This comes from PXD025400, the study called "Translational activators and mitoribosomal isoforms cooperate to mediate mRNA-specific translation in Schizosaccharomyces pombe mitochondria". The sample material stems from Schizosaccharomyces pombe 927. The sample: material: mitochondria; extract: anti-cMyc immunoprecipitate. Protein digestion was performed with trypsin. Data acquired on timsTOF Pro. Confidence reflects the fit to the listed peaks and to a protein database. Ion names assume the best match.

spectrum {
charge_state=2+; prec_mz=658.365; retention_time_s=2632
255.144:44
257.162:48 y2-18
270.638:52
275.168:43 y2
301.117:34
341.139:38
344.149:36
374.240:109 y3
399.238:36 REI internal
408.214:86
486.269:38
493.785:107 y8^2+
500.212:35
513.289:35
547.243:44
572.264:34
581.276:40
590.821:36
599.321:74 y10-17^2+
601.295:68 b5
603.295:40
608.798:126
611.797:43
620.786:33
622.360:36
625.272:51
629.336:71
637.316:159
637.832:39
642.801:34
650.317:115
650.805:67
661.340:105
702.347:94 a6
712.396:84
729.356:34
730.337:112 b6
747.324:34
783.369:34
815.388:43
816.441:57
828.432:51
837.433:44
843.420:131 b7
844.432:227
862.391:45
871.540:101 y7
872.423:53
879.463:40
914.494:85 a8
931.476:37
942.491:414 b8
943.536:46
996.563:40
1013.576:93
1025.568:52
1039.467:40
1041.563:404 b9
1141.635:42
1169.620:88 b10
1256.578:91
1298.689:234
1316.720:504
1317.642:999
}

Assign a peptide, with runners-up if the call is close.
- TLDDREIVVQK (0.99)